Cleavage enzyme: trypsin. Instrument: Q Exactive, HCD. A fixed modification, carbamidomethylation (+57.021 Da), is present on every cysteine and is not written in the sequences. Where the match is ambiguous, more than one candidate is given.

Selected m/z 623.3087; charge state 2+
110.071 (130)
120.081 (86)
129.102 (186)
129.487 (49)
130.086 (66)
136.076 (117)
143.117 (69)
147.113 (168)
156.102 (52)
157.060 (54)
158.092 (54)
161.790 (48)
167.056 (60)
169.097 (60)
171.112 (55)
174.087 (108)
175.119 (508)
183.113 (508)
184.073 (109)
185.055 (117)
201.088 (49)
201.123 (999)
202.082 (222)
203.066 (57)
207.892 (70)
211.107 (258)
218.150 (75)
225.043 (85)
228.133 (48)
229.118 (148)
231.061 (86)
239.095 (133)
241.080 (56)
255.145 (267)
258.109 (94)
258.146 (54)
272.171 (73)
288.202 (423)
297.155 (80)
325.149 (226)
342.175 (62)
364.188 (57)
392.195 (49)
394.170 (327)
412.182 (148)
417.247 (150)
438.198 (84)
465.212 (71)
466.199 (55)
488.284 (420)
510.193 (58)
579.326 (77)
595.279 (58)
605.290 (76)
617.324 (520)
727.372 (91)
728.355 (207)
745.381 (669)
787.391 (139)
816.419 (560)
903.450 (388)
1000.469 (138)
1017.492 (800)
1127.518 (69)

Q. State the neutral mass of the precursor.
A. The expression (m/z − 1.00728) × 2 evaluates to 1244.603 Da.

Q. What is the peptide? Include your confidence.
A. EVNSAQEAELR 99%

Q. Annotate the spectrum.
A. 175.119: y1 | 288.202: y2 | 417.247: y3 | 488.284: y4 | 617.324: y5 | 745.381: y6 | 816.419: y7 | 903.450: y8 | 1017.492: y9 | 229.118: b2 | 158.092: y1-NH3 | 727.372: y6-H2O | 728.355: y6-NH3 | 364.188: y6-H2O^2 | 1000.469: y9-NH3 | 211.107: b2-H2O | 325.149: b3-H2O | 412.182: b4-H2O | 201.123: a2 | 174.087: int NS-CO | 184.073: int NS-H2O | 201.088: int EA | 202.082: int NS | 258.109: int QE

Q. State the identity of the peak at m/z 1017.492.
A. m/z: 1017.492 | Ion: y9 | Description: the last 9 residues (NSAQEAELR), charge 1+